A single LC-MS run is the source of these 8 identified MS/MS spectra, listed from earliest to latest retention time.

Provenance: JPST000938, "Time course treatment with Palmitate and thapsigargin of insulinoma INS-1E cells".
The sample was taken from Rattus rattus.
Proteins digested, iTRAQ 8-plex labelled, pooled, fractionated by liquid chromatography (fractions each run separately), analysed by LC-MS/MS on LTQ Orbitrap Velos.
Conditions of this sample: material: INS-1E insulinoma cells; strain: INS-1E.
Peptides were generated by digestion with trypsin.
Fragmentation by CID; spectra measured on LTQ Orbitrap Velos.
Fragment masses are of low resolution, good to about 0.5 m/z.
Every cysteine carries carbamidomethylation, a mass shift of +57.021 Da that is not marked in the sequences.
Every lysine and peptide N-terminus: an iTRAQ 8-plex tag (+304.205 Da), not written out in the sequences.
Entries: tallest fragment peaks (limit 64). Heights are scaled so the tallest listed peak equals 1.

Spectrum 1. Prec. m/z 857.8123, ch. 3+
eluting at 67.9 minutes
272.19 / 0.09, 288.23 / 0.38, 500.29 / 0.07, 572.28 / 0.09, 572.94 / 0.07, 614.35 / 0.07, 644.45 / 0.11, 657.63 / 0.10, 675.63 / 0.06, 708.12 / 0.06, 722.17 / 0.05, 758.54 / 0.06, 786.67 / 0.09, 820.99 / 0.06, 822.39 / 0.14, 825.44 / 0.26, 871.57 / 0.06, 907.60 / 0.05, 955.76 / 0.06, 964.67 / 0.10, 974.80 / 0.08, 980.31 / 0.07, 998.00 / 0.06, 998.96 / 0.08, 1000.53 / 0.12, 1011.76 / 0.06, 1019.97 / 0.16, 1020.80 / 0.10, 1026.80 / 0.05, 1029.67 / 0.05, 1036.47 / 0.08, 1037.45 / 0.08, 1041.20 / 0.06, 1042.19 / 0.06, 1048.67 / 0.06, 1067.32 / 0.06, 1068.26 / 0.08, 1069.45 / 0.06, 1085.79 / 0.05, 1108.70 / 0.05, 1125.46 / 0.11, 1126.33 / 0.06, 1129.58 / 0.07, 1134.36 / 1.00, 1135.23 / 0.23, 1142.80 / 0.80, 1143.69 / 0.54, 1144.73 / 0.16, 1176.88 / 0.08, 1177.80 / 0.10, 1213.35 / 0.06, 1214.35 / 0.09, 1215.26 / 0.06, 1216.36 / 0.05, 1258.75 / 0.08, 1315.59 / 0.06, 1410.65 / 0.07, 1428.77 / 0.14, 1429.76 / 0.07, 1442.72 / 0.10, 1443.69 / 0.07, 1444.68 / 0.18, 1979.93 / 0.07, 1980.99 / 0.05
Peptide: PLENLEEEGLPKNPDLR
Confidence: 99%
Fragment annotation: y2 288.23, y4 500.29, y7++ 572.28, y5 614.35, b3 644.45, y9++ 657.63, y10++ 722.17, b4 758.54, y11++ 786.67, b5 871.57, y13++ 907.60, y14++ 964.67, b6 1000.53, y15-H2O++ 1019.97, b13++ 1036.47, y16++ 1085.79, b7 1129.58, b15++ 1142.80, y7 1143.69, y7 iso1 1144.73, b8 1258.75, b9 1315.59, b10 1428.77, b10 iso1 1429.76, y10 1442.72, y10 iso1 1443.69

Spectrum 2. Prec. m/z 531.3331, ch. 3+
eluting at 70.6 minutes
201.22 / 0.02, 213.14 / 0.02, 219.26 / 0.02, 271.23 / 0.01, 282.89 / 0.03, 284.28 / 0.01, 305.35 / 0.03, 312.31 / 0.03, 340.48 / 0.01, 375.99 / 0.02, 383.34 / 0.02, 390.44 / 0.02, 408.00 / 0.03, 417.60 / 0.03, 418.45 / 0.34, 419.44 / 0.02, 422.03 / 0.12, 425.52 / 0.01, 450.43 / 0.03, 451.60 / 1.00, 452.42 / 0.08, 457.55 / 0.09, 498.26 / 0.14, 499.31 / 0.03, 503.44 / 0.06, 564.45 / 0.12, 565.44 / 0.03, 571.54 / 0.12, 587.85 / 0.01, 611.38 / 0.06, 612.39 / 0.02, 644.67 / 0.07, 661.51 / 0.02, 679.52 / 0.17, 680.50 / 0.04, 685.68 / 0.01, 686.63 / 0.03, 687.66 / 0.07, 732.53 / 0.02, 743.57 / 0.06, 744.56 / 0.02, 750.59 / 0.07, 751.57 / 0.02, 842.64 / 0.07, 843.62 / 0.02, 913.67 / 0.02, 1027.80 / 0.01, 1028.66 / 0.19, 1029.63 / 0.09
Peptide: IIPDVADLK
Confidence: 99%
Fragment annotation: y2++ 282.89, y4++ 375.99, a1 390.44, b1 418.45, b1 iso1 419.44, b5++ 422.03, y1 451.60, y1 iso1 452.42, b6++ 457.55, a2 503.44, y2 564.45, y2 iso1 565.44, b8++ 571.54, y3-H2O 661.51, y3 679.52, y3 iso1 680.50, b4 743.57, b4 iso1 744.56, y4 750.59, y4 iso1 751.57, b5 842.64, b5 iso1 843.62, b6 913.67, b7 1028.66, b7 iso1 1029.63

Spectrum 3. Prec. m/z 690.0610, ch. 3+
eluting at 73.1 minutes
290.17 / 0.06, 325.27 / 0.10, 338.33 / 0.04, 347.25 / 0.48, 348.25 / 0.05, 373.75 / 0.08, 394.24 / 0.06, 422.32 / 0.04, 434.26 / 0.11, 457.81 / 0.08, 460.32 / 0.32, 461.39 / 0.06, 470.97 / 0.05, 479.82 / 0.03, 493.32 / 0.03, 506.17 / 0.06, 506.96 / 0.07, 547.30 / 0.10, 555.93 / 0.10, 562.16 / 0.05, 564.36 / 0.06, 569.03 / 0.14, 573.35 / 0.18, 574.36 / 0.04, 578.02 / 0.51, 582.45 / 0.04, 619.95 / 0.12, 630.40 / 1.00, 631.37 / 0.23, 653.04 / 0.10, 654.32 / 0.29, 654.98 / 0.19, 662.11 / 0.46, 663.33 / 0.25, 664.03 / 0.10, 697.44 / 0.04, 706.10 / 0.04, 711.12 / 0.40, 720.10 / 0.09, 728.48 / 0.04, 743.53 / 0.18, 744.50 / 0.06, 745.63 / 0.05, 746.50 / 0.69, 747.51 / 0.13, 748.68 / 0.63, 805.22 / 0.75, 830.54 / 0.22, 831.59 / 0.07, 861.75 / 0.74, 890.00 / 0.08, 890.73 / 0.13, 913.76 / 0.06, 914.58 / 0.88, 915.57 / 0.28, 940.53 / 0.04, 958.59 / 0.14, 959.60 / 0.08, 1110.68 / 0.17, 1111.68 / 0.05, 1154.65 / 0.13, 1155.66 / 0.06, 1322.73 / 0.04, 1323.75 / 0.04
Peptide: ELQAPAPVQSLGLLGDR
Confidence: 99%
Fragment annotation: y2 290.17, y3 347.25, b4++ 373.75, b1 434.26, y4 460.32, y4 iso1 461.39, y9-H2O++ 470.97, y9++ 479.82, b2 547.30, b8++ 555.93, y11-H2O++ 569.03, y5 573.35, y5 iso1 574.36, y11++ 578.02, b9++ 619.95, y6 630.40, y6 iso1 631.37, y13-H2O++ 653.04, b10-H2O++ 654.32, y13++ 662.11, y14++ 697.44, b11-H2O++ 711.12, b11++ 720.10, b4-H2O 728.48, y7 743.53, y7 iso1 744.50, b4 746.50, b4 iso1 747.51, b12++ 748.68, b13++ 805.22, y8 830.54, y8 iso1 831.59, b14++ 861.75, b15++ 890.00, b6 914.58, b6 iso1 915.57, y9-H2O 940.53, y9 958.59, y9 iso1 959.60, b8 1110.68, b8 iso1 1111.68, y11 1154.65, y11 iso1 1155.66, y13 1322.73, y13 iso1 1323.75

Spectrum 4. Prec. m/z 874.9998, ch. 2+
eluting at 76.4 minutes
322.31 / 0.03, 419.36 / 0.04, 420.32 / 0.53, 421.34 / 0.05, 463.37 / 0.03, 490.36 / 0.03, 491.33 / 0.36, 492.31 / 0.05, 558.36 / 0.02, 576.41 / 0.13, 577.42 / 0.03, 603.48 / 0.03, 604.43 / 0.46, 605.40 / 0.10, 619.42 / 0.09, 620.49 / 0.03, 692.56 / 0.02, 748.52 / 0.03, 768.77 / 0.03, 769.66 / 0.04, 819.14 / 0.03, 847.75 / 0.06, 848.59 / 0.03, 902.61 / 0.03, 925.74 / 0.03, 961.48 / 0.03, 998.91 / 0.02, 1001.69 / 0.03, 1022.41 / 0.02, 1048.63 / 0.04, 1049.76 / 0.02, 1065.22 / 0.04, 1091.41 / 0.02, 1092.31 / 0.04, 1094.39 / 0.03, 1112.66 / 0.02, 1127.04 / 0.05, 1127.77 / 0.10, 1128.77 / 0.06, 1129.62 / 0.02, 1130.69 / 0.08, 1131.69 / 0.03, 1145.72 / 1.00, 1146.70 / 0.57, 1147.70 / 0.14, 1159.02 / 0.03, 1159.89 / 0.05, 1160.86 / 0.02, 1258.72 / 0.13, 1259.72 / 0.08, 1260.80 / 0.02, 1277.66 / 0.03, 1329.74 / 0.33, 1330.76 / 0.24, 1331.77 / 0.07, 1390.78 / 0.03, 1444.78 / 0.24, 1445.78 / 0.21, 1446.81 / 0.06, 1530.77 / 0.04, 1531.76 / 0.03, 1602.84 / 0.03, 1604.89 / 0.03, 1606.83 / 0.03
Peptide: DALPSNVEFLLAR
Confidence: 90%
Fragment annotation: b1 420.32, b1 iso1 421.34, a2 463.37, b2 491.33, b2 iso1 492.31, a3 576.41, b3 604.43, b3 iso1 605.40, y5 619.42, y5 iso1 620.49, y6 748.52, b6 902.61, b7 1001.69, y9 1048.63, y9 iso1 1049.76, b8-H2O 1112.66, y10-H2O 1127.77, b8 1130.69, b8 iso1 1131.69, y10 1145.72, y10 iso1 1146.70, y11 1258.72, b9 1277.66, y12 1329.74, y12 iso1 1330.76, b10 1390.78

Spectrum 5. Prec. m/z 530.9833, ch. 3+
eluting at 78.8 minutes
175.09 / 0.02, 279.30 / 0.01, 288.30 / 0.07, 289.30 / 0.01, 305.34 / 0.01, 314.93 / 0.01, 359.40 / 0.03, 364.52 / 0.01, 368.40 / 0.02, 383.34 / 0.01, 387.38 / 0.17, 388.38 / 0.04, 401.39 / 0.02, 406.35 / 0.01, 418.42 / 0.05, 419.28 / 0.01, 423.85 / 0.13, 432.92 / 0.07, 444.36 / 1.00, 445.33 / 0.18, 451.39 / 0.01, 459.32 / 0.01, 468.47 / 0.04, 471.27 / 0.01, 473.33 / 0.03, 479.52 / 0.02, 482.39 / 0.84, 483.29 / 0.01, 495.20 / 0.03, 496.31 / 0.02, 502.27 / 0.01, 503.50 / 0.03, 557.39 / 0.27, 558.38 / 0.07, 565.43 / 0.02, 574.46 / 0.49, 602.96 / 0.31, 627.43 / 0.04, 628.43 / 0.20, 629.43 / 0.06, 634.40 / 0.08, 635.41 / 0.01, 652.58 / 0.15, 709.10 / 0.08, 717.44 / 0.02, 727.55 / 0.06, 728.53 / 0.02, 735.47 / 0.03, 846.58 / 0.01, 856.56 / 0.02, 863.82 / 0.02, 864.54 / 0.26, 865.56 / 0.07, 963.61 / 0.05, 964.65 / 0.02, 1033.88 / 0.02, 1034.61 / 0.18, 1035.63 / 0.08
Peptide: TDITEVALGVLR
Confidence: 99%
Fragment annotation: y1 175.09, y2 288.30, y3 387.38, y3 iso1 388.38, y4 444.36, y4 iso1 445.33, b6-H2O++ 473.33, b6++ 482.39, y5 557.39, y5 iso1 558.38, b8++ 574.46, b9++ 602.96, y6 628.43, y6 iso1 629.43, b3 634.40, b3 iso1 635.41, b10++ 652.58, b11++ 709.10, b4-H2O 717.44, y7 727.55, y7 iso1 728.53, b4 735.47, y8 856.56, b5 864.54, b5 iso1 865.56, b6 963.61, b6 iso1 964.65, b7 1034.61, b7 iso1 1035.63

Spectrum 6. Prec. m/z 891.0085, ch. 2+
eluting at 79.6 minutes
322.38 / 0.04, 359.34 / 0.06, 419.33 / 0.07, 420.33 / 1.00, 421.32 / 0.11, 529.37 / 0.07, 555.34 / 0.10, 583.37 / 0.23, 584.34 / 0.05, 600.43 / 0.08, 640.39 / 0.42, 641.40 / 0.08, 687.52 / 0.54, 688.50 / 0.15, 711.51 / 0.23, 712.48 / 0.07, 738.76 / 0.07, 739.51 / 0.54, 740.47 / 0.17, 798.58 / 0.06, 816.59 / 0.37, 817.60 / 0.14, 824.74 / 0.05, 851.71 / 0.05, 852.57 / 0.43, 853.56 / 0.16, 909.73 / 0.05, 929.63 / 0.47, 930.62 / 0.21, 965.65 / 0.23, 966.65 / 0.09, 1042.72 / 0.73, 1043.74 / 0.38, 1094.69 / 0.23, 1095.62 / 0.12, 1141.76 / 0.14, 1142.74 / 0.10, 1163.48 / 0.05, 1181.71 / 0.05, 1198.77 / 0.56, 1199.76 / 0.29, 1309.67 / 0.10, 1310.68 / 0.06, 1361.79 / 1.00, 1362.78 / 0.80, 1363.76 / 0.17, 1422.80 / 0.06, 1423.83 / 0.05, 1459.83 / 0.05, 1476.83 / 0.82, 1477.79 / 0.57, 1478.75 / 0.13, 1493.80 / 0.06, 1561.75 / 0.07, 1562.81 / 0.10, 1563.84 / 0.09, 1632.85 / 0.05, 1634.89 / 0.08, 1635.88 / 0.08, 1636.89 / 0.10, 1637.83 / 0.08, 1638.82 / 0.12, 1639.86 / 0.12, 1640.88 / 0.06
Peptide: DYGVLLESAGIALR
Confidence: 99%
Fragment annotation: y3 359.34, b1 420.33, b1 iso1 421.32, y5 529.37, a2 555.34, b2 583.37, b2 iso1 584.34, y6 600.43, b3 640.39, b3 iso1 641.40, y7 687.52, y7 iso1 688.50, a4 711.51, b4 739.51, b4 iso1 740.47, y8-H2O 798.58, y8 816.59, y8 iso1 817.60, b5 852.57, b5 iso1 853.56, y9 929.63, y9 iso1 930.62, b6 965.65, b6 iso1 966.65, y10 1042.72, y10 iso1 1043.74, b7 1094.69, b7 iso1 1095.62, y11 1141.76, y11 iso1 1142.74, b8 1181.71, y12 1198.77, y12 iso1 1199.76, b10 1309.67, b10 iso1 1310.68, y13 1361.79, y13 iso1 1362.78, b11 1422.80, b11 iso1 1423.83, b12 1493.80

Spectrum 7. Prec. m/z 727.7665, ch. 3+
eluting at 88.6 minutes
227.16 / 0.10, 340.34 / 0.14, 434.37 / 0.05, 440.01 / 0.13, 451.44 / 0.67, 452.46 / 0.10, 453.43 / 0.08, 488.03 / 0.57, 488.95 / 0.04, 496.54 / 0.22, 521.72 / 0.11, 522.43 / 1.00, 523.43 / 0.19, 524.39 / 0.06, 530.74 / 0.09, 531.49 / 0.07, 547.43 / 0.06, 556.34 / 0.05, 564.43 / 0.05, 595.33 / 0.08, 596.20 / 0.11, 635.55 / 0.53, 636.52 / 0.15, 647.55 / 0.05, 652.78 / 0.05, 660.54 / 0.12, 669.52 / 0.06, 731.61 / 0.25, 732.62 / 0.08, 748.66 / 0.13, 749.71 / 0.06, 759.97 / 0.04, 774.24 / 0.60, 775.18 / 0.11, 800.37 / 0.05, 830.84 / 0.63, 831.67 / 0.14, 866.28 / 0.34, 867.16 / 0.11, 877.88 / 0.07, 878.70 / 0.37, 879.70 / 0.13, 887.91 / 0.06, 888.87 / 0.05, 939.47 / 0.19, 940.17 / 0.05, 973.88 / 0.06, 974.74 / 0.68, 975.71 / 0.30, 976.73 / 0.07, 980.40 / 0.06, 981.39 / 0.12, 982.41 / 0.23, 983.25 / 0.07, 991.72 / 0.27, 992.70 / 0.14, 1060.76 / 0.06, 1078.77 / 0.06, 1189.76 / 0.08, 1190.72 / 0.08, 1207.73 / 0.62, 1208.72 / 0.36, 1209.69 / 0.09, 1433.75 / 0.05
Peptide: ELLAFLSEPEILAK
Confidence: 99%
Fragment annotation: b1 434.37, y1 451.44, y1 iso1 452.46, y6++ 488.03, b6++ 496.54, y2 522.43, y2 iso1 523.43, b2 547.43, y8++ 596.20, y3 635.55, y3 iso1 636.52, b3 660.54, b4 731.61, b4 iso1 732.62, y4 748.66, y4 iso1 749.71, b11++ 774.24, b12++ 830.84, b13++ 866.28, b5 878.70, b5 iso1 879.70, y6 974.74, y6 iso1 975.71, b6 991.72, b6 iso1 992.70, b7-H2O 1060.76, b7 1078.77, b8-H2O 1189.76, y8 1190.72, b8 1207.73, b8 iso1 1208.72, b10 1433.75

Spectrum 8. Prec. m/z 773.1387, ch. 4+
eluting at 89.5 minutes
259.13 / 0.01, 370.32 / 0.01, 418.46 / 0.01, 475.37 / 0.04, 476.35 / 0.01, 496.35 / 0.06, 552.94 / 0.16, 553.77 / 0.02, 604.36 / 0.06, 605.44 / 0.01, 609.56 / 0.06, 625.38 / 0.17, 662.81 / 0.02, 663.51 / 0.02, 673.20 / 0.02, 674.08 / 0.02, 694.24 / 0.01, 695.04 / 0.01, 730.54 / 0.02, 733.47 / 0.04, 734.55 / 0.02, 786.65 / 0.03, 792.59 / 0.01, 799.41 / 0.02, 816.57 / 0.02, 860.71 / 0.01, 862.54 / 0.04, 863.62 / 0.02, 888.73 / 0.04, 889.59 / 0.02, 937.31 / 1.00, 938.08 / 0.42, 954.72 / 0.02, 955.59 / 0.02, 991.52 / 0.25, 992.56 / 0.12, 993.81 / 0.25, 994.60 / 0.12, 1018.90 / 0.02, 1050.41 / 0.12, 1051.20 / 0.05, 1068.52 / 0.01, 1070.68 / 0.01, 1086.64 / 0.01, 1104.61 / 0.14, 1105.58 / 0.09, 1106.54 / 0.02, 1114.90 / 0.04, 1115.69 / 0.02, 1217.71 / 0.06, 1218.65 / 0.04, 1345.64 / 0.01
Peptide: GIEEEEILPGFILCDLNNLCHSGR
Confidence: 90%
Fragment annotation: b2 475.37, b2 iso1 476.35, b6++ 496.35, b7++ 552.94, b3 604.36, b3 iso1 605.44, b8++ 609.56, y16+++ 625.38, y17+++ 662.81, b4 733.47, b4 iso1 734.55, b5 862.54, b5 iso1 863.62, y15++ 888.73, y16++ 937.31, b6 991.52, b6 iso1 992.56, y17++ 993.81, y18++ 1050.41, b7 1104.61, b7 iso1 1105.58, b8 1217.71, b8 iso1 1218.65, y11 1345.64